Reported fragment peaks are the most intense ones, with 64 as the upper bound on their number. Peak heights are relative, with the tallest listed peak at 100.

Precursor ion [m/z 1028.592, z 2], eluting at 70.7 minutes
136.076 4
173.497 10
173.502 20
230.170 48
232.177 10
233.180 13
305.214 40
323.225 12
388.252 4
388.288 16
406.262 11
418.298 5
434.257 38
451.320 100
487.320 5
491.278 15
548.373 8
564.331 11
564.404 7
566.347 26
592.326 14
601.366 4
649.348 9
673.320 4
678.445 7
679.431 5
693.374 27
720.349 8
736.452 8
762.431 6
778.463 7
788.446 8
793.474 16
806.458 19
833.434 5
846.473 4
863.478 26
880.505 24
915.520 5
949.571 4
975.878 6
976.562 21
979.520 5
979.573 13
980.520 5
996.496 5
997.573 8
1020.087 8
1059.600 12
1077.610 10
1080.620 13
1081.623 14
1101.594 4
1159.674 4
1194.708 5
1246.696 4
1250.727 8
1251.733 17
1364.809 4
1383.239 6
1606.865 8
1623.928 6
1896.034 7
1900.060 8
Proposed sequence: [TMTpro]-EGTTLGLTVSGGIDK[TMTpro] (confidence 0.99)
PTMs: a TMTpro tag on the N-terminus and a TMTpro tag on K15
Molecular formula: C77[13C]14H156N18[15N]4O30
Explained intensity: 61%
Bonds covered: 14 of 14
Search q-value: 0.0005
Organism: Rattus norvegicus
Peaks accounted for:
mz,ion
451.320,y1
566.347,y2
679.431,y3
736.452,y4
793.474,y5
880.505,y6
979.573,y7
1080.620,y8
1250.727,y10
434.257,b1
491.278,b2
592.326,b3
693.374,b4
806.458,b5
863.478,b6
976.562,b7
1077.610,b8
788.446,b5-H2O
1059.600,b8-H2O
406.262,a1
564.331,a3
778.463,a5
1020.087,parent-NH3^2
305.214,tag ion
1081.623,y8+i

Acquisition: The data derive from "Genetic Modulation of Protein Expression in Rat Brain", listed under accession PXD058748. Sampled organism(s): Rattus norvegicus. Recorded for this sample: material: whole brain. The protease here was trypsin. The instrument was Orbitrap Fusion, and the fragmentation method was HCD.